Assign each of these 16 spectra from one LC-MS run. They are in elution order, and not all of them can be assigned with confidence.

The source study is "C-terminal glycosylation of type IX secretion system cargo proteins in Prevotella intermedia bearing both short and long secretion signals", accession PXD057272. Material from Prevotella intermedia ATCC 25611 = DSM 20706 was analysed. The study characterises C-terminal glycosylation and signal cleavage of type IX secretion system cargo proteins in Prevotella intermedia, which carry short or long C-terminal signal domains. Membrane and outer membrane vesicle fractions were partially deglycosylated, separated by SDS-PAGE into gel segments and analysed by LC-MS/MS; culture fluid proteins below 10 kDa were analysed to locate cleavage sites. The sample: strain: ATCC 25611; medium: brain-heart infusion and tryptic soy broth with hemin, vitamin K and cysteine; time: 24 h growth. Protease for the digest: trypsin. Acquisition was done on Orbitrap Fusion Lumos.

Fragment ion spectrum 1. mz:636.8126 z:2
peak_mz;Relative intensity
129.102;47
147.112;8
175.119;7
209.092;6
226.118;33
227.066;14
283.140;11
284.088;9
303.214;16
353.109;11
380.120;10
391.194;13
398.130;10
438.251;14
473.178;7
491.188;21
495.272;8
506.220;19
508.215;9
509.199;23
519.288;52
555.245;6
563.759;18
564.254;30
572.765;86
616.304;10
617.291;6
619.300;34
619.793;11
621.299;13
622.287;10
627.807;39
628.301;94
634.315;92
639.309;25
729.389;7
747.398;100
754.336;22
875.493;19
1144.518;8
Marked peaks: y6 (747.398), p-NH3++ (628.301), y5 (634.315), y4 (519.288), y1-H2O (129.102), p-H2O++ (627.807), b6 (639.309), b5-NH3 (509.199), b7 (754.336), y7 (875.493), b10++ (563.759), y2 (303.214), b2 (227.066), y7++ (438.251), b6-H2O (621.299), y5-H2O (616.304), b6-NH3 (622.287), b4-H2O (380.120), b4 (398.130), b5-H2O (508.215), b3 (284.088), y1 (147.112), y8++ (495.272), y6-H2O (729.389), b10-NH3++ (555.245), y5-NH3 (617.291)
Proposed peptide: EN[-17.0265]GNKLDSERK
Confidence in the match: 70%
Alternatives: none of these [30%]
Observed mass: 1271.611 Da

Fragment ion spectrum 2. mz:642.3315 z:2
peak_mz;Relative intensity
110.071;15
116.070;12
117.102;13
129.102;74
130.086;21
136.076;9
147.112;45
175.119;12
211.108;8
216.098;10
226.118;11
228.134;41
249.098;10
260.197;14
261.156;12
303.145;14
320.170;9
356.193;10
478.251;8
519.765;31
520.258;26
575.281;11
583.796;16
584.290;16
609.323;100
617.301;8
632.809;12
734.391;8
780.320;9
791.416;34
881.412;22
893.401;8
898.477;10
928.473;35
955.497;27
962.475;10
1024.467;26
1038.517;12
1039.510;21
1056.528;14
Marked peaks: y1-H2O (129.102), y1 (147.112), b2 (228.134), y8 (928.473), y7 (791.416), y9-H2O++ (519.765), b9 (1024.467), y9-NH3++ (520.258), b8 (881.412), y9-NH3 (1039.510), y1-NH3 (130.086), y10-H2O++ (583.796), y10-NH3++ (584.290), imm. H (110.071), y9 (1056.528), y2 (260.197), y9-H2O (1038.517), b3 (356.193), b2-NH3 (211.108), y6 (734.391)
Proposed peptide: VQQHGTTEE[+14.0157]IK
Confidence in the match: 75%
Alternatives: VQQHGTTE[+14.0157]EIK [15%]
Same sequence; the site is what is uncertain.
Observed mass: 1282.648 Da

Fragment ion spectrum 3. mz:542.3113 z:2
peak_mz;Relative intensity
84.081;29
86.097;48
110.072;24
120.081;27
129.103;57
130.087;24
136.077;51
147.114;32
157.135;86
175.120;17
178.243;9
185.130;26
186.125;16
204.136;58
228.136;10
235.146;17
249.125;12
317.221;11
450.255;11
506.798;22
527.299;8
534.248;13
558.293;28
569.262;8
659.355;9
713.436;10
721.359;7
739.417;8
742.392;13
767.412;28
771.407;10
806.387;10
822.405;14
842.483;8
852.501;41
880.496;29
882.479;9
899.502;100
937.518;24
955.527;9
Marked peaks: y8 (899.502), a2 (157.135), y2 (204.136), y1-H2O (129.103), imm. L/I (86.097), a8 (852.501), y1 (147.114), imm. K-NH3 (84.081), b8 (880.496), b7 (767.412), b2 (185.130), y1-NH3 (130.087), b9 (937.518), y9++ (506.798), y2-H2O (186.125), y8++ (450.255), y3 (317.221), y6 (713.436), y8-NH3 (882.479), y7 (842.483), a7 (739.417), b5 (527.299)
Proposed peptide: ALGERPE[+14.0157]IGK
Confidence in the match: 85%
Alternatives: none of these [15%]
Matched intensity: 70%
Observed mass: 1082.608 Da
Stretches of unproven order: P6-E7

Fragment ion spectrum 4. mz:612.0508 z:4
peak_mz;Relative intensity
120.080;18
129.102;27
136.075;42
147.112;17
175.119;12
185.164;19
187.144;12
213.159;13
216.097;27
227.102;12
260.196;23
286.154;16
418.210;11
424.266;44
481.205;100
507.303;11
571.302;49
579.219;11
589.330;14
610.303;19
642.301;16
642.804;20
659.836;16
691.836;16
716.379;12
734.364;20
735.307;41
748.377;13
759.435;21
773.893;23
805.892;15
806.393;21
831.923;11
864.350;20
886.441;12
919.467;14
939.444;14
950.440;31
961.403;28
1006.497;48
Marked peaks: b5 (571.302), b4 (424.266), imm. Y (136.075), b8 (950.440), y1-H2O (129.102), y2 (260.196), y13++ M+1 (806.393), b6 (734.364), y10++ M+1 (642.804), y1 (147.112), y11++ (691.836), y10++ (642.301), b5++ (286.154), y13++ (805.892), y12++ (748.377), b8-CH4SO (886.441), b7++ (418.210), b5-CH4SO (507.303)
Proposed peptide: RPGLM[+15.9949]YTDLVMKDM[+31.9898]NDKEIK
Confidence in the match: 20%
Alternatives: RPGLM[+15.9949]YTDLVM[+31.9898]KDMNDKEIK [15%]; none of these [65%]
Same sequence; the site is what is uncertain.
Observed mass: 2444.174 Da

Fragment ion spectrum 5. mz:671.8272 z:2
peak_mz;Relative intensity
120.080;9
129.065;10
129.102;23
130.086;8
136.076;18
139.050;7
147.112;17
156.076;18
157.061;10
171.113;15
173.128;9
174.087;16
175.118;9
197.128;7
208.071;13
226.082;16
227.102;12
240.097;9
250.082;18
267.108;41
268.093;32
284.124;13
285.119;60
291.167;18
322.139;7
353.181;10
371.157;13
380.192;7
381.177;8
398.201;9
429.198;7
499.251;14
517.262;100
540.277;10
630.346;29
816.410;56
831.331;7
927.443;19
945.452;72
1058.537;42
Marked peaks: y5 (517.262), y9 (945.452), b2 (285.119), y8 (816.410), y10 (1058.537), b2-H2O (267.108), b2-NH3 (268.093), y6 (630.346), y1-H2O (129.102), y9-H2O (927.443), y3 (291.167), y1 (147.112), y5-H2O (499.251), internal-PEG (284.124), internal-PEGS (371.157), internal-PE (227.102), a1 (129.065), b1 (157.061), b3 (398.201), y1-NH3 (130.086), b3-NH3 (381.177), internal-IEGE (429.198)
Proposed peptide: [+42.0106]-NQIEGELPEGSK
Confidence in the match: 75%
Alternatives: none of these [25%]
Observed mass: 1341.640 Da

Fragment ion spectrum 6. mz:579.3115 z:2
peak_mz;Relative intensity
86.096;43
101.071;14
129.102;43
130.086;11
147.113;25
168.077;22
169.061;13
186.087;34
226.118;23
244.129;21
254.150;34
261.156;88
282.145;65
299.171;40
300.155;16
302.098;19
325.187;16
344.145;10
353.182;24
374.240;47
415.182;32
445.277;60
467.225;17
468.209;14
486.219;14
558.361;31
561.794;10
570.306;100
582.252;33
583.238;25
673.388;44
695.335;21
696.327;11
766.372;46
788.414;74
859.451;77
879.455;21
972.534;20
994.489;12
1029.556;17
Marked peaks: p-H2O++ (570.306), y2 (261.156), y8 (859.451), y7 (788.414), b3-NH3 (282.145), y4 (445.277), y3 (374.240), b8-H2O (766.372), y6 (673.388), y1-H2O (129.102), imm. L/I (86.096), b3 (299.171), b2 (186.087), b6-H2O (582.252), internal-LAN[+0.9840]D (415.182), y5 (558.361), y1 (147.113), b6-NH3 (583.238), b4-NH3 (353.182), b2-H2O (168.077), b9-H2O (879.455), y2-NH3 (244.129), b7-H2O (695.335), y9 (972.534), internal-AN[+0.9840]D (302.098), b5-H2O (467.225), y10 (1029.556), internal-LAN[+0.9840] (300.155), a1 (101.071), b5-NH3 (468.209), b2-NH3 (169.061), b10-NH3 (994.489), y1-NH3 (130.086), internal-N[+0.9840]DI (344.145)
Proposed peptide: QGLAN[+0.9840]DIALNK
Confidence in the match: 99%
Matched intensity: 92%
Observed mass: 1156.608 Da
Stretches of unproven order: none

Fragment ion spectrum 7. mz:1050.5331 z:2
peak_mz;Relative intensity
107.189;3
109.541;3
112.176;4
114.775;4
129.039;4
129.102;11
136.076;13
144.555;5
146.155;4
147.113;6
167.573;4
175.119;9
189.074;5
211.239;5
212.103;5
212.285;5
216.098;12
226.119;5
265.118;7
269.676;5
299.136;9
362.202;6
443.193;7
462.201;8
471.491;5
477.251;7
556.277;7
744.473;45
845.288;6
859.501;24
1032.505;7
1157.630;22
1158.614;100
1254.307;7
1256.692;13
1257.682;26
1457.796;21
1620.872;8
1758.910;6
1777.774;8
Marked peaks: y11 (1158.614), y7 (744.473), y12 (1257.682), y8 (859.501), y14 (1457.796), imm. Y (136.076), internal-TN (216.098), y1 (175.119), b4-H2O (462.201), y15 (1620.872), b2 (265.118)
Proposed peptide: YTNTYSIVPSDN[+0.9840]AVATVKR
Confidence in the match: 90%
Matched intensity: 59%
Observed mass: 2099.052 Da
Stretches of unproven order: Y1-T2, N3-T4, S6-I7, P9-D11, A13-K18

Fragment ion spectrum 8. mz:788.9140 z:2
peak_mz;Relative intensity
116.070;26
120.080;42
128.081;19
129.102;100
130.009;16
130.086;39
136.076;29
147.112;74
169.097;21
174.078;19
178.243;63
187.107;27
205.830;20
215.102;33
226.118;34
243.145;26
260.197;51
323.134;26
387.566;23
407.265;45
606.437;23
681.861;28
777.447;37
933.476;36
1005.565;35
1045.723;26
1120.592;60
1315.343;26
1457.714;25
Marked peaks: y1-H2O (129.102), y1 (147.112), y9 (1120.592), y2 (260.197), y3 (407.265), imm. F (120.080), y1-NH3 (130.086), y6 (777.447), y8 (1005.565), b2 (215.102), y11++ (681.861), a2 (187.107), internal-NK (243.145)
Proposed peptide: VDNKDEVNE[+14.0157]LFIK
Confidence in the match: 85%
Alternatives: none of these [15%]
Matched intensity: 58%
Observed mass: 1575.813 Da
Stretches of unproven order: V1-D2, N3-K4, E6-V7, N8-L10

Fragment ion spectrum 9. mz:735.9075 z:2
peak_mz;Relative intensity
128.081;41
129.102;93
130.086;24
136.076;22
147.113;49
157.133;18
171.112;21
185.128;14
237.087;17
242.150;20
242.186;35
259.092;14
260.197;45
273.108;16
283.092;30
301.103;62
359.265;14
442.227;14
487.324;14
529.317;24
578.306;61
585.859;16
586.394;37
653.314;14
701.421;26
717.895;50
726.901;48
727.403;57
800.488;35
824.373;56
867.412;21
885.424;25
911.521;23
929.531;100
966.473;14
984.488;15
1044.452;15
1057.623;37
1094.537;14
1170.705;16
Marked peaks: y8 (929.531), y1-H2O (129.102), b2 (301.103), p-H2O++ M+1 (727.403), y1 (147.113), p-H2O++ (726.901), y2 (260.197), y5 (586.394), y9 (1057.623), y7 (800.488), y2-H2O (242.186), b2-H2O (283.092), y6 (701.421), b7 (885.424), y9++ (529.317), y1-NH3 (130.086), y8-H2O (911.521), b7-H2O (867.412), y10 (1170.705), y10++ (585.859), a2 (273.108), b8 (984.488), y3 (359.265), b9-H2O (1094.537), internal-VDVQ (442.227), y4 (487.324), b8-H2O (966.473), b5-H2O (653.314)
Proposed peptide: [+42.0106]-EELKEVDVQVLK
Confidence in the match: 80%
Alternatives: none of these [20%]
Observed mass: 1469.800 Da

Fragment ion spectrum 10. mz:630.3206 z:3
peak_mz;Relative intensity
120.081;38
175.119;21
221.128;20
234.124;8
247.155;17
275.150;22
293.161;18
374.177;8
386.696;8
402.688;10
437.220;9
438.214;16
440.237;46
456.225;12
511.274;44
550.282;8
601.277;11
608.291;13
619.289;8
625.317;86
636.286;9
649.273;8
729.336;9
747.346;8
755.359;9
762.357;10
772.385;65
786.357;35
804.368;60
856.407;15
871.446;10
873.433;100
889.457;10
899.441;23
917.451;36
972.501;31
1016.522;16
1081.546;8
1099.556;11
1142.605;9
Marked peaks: y8 (873.433), y6 (625.317), y7 (772.385), b6 (804.368), y4 (440.237), y5 (511.274), imm. F (120.081), b7 (917.451), b6-H2O (786.357), y9 (972.501), b7-H2O (899.441), b2-H2O (275.150), y1 (175.119), b2 (293.161), b3-H2O (438.214), b8 (1016.522), y8-NH3 (856.407), y6-NH3 (608.291), b3 (456.225), b9-H2O (1099.556), b4-H2O (601.277), b6++ (402.688), a7 (889.457), y11 (1142.605), y7-NH3 (755.359), b5-H2O (729.336), y8++ (437.220), y7++ (386.696), b4 (619.289), b5 (747.346), b9-H2O++ (550.282), b5++ (374.177)
Proposed peptide: [+42.0106]-LHYYQGLVTFNAGAHR
Confidence in the match: 90%
Matched intensity: 90%
Observed mass: 1887.940 Da
Stretches of unproven order: L1-H2, G13-H15

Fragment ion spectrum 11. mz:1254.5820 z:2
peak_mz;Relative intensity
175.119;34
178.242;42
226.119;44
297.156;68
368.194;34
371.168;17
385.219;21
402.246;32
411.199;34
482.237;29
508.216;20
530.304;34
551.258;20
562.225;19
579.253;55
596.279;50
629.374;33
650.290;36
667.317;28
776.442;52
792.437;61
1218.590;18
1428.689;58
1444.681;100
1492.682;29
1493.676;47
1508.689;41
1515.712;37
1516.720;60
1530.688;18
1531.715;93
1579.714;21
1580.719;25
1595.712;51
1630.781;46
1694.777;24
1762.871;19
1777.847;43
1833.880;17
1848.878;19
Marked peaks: y12-CH4SO (1444.681), y13-CH4SO (1531.715), b3 (297.156), b6-NH3 (579.253), y6 (776.442), y13 (1595.712), b6 (596.279), y14-CH4SO (1630.781), internal-PQ (226.119), y15-CH4SO (1777.847), y12 (1508.689), b7-NH3 (650.290), y1 (175.119), y4 (530.304), b4 (368.194), internal-PQAN (411.199), y5 (629.374), y3 (402.246), b5 (482.237), b7 (667.317), y14 (1694.777), y3-NH3 (385.219), y16-CH4SO (1848.878), internal-ANNA (371.168)
Proposed peptide: APQANNAFVSP[+15.9949]EM[+15.9949]NNDFVQNLR
Confidence in the match: 65%
Alternatives: none of these [35%]
Observed mass: 2507.149 Da

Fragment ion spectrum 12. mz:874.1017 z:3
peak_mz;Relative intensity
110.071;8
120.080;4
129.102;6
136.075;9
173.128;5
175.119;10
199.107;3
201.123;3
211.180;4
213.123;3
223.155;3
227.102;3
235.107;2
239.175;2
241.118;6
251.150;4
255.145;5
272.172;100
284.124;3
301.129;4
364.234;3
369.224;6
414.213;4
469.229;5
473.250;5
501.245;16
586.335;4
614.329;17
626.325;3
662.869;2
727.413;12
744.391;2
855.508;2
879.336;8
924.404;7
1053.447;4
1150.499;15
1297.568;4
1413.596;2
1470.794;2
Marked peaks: y2 (272.172), b5 (614.329), b4 (501.245), y10 (1150.499), b6 (727.413), y1 (175.119), imm. Y (136.075), imm. H (110.071), y8 (924.404), internal-PE[+14.0157] (241.118), a4 (473.250), y2-NH3 (255.145), a2 (173.128), internal-PE[+14.0157]ID (469.229), a5 (586.335), internal-LYH (414.213), y9 (1053.447), internal-YH (301.129), imm. F (120.080), internal-HI (251.150), y11 (1297.568), internal-PE (227.102), b2 (201.123), internal-PE-CO (199.107), internal-HI-CO (223.155), internal-PE[+14.0157]-CO (213.123), internal-HII (364.234), internal-PEG (284.124), b12 (1470.794), b7 (855.508)
Proposed peptide: SLYHIIKPE[+14.0157]IDFPEGTSEYDPR
Confidence in the match: 70%
Alternatives: SLYHIIKPEID[+14.0157]FPEGTSEYDPR [15%]; none of these [15%]
Same sequence; the site is what is uncertain.
Observed mass: 2619.283 Da

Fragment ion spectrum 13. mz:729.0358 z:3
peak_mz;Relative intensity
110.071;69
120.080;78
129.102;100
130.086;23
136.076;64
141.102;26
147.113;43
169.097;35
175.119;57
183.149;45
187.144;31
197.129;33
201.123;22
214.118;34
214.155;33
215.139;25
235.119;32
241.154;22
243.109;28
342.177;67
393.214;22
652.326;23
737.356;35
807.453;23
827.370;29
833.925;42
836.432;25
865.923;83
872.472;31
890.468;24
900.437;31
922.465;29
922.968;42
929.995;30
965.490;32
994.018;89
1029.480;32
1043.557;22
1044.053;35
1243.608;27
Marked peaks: y15++ (865.923), imm. H (110.071), b3 (342.177), y1 (175.119), y16++ M+1 (922.968), y15-CH4SO++ (833.925), y12++ (737.356), b2 (214.118), y8 (1029.480), y7 (900.437), y16++ (922.465), y10 (1243.608), y16-CH4SO++ (890.468)
Proposed peptide: VNQIGSLTETLEAIEM[+15.9949]AH[+57.0215]R
Confidence in the match: 70%
Alternatives: none of these [30%]
Observed mass: 2184.086 Da

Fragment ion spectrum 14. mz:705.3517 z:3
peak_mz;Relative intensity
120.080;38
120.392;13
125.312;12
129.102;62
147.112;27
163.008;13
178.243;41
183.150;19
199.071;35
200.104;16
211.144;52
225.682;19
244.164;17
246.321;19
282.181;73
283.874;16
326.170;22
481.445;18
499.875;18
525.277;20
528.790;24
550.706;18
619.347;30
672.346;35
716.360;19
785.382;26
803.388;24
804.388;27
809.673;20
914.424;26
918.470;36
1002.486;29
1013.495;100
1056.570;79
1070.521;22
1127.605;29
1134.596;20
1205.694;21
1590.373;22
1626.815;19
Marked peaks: b9 (1013.495), y1-H2O (129.102), imm. F (120.080), y6 (672.346), b2 (199.071), y9 (1002.486), y1 (147.112), b7 (785.382), y8-NH3 (914.424), y7 (803.388), y5 (525.277), y2 (244.164)
Proposed peptide: [+26.0157]-DGVKPFDLDVAQMFGHSPK
Confidence in the match: 75%
Alternatives: none of these [25%]
Observed mass: 2113.033 Da

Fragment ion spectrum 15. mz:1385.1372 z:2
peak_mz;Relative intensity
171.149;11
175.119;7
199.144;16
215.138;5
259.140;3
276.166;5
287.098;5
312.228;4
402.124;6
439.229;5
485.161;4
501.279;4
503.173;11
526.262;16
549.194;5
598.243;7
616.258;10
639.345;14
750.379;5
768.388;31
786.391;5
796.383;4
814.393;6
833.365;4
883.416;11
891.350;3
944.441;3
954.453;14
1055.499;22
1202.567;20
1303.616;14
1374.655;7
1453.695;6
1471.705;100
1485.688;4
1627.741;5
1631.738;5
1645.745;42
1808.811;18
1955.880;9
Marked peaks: y13 (1471.705), y14 (1645.745), y6 (768.388), y9 (1055.499), y10 (1202.567), y15 (1808.811), y4 (526.262), b2 (199.144), y11 (1303.616), y8 (954.453), y5 (639.345), y7 (883.416), a2 (171.149), y16 (1955.880), y1 (175.119), y12 (1374.655), b8 (814.393), internal-DGND (402.124), y13-H2O (1453.695), y2 (276.166), y14-H2O (1627.741), y6-H2O (750.379), internal-LT (215.138), y3 (439.229), internal-DGN (287.098), b3 (312.228), b8-H2O (796.383), b9-NH3 (944.441), y2-NH3 (259.140)
Proposed peptide: VVLTDGNDFYC[+71.0371]PATFTADEISYTR
Confidence in the match: 90%
Matched intensity: 87%
Observed mass: 2768.260 Da
Stretches of unproven order: T4-D8

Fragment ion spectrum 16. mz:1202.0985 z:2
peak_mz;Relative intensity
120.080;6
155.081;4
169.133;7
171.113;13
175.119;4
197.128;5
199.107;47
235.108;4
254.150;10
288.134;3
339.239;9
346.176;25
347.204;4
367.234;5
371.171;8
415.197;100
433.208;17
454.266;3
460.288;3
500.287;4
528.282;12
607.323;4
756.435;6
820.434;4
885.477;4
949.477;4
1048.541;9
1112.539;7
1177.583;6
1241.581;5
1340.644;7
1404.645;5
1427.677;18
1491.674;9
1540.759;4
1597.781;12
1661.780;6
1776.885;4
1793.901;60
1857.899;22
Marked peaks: b4-H2O (415.197), y16-CH4SO (1793.901), b2 (199.107), b3 (346.176), y16 (1857.899), y12-CH4SO (1427.677), b4 (433.208), a2 (171.113), b5-H2O (528.282), y14-CH4SO (1597.781), internal-PVG (254.150), y12 (1491.674), y9-CH4SO (1048.541), internal-PV-CO (169.133), y11-CH4SO (1340.644), y9 (1112.539), y14 (1661.780), y10-CH4SO (1177.583), imm. F (120.080), y7-CH4SO (756.435), y10 (1241.581), internal-IPVG (367.234), internal-PV (197.128), y11 (1404.645), y7 (820.434), y13-CH4SO (1540.759), internal-FS (235.108), y8 (949.477), y3 (347.204), y8-CH4SO (885.477), y1 (175.119), y5 (607.323), y4 (460.288), internal-PVGIS (454.266)
Proposed peptide: [+26.0157]-TAFSIPVGISYEYENVM[+15.9949]LTAR
Confidence in the match: 90%
Matched intensity: 94%
Observed mass: 2402.182 Da
Stretches of unproven order: T1-A2, P6-V7, G8-I9, N15-V16, T19-A20